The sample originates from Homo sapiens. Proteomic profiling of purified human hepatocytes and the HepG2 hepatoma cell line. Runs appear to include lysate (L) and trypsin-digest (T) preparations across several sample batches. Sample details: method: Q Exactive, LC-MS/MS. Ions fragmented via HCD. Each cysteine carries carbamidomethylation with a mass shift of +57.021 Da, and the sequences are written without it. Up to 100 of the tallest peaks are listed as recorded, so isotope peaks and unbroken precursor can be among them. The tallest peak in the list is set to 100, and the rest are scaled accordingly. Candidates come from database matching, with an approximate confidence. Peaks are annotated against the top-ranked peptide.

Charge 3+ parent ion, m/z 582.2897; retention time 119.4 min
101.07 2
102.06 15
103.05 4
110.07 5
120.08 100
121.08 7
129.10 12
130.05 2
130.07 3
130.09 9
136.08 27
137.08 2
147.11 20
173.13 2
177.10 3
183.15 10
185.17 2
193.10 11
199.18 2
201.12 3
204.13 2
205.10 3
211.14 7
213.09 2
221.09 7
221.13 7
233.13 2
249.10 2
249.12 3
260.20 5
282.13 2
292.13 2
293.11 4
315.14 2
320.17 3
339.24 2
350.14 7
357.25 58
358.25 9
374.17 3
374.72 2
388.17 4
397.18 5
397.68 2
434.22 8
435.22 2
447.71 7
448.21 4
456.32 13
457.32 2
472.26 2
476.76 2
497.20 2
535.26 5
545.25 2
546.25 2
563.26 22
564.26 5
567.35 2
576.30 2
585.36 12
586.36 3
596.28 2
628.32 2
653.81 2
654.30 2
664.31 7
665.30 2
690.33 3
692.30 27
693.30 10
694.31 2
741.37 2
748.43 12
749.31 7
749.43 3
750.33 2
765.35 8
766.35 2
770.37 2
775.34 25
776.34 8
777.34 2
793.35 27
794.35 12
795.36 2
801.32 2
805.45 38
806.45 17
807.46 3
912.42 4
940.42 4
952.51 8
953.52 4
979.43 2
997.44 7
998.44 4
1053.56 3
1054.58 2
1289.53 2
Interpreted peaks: 147.11 (y1), 260.20 (y2), 357.25 (y3), 456.32 (y4), 585.36 (y5), 748.43 (y6), 374.72 (y6(2+)), 805.45 (y7), 952.51 (y8), 476.76 (y8(2+)), 1053.56 (y9), 320.17 (b2), 434.22 (b3), 563.26 (b4), 282.13 (b4(2+)), 692.30 (b5), 793.35 (b6), 397.18 (b6(2+)), 940.42 (b7), 997.44 (b8), 129.10 (y1-18), 130.09 (y1-17), 339.24 (y3-18), 567.35 (y5-18), 545.25 (b4-18), 775.34 (b6-18), 388.17 (b6-18(2+)), 979.43 (b8-18), 535.26 (a4), 664.31 (a5), 765.35 (a6), 177.10 (int FG-28), 183.15 (int PI-28), 193.10 (int GY-28), 205.10 (int FG), 211.14 (int PI), 221.09 (int GY), 221.13 (int TF-28), 249.12 (int TF), 293.11 (int YE), 350.14 (int GYE), 497.20 (int FGYE), 102.06 (immonium E), 120.08 (immonium F), 136.08 (immonium Y), 121.08 (immonium F iso1), 137.08 (immonium Y iso1), 358.25 (y3 iso1), 397.68 (b6(2+) iso1), 435.22 (b3 iso1), 457.32 (y4 iso1), 564.26 (b4 iso1), 586.36 (y5 iso1), 693.30 (b5 iso1), 694.31 (b5 iso2), 749.43 (y6 iso1), 776.34 (b6-18 iso1), 777.34 (b6-18 iso2), 794.35 (b6 iso1), 795.36 (b6 iso2), 806.45 (y7 iso1), 807.46 (y7 iso2), 953.52 (y8 iso1), 998.44 (b8 iso1)
Ranked matches:
1. RYNEETFGYEVPIK	secure
Mods: none
Theoretical neutral mass: 1743.8468 Da
Mass error: +0.3 ppm
Matched intensity: 88%
Bonds covered: 12 of 13
From protein: Malectin (MLEC, Q14165)
Protein positions: 103-116
Taxon: Homo sapiens
Neutral mass: 1743.847 Da
Order taken from the database: R1-Y2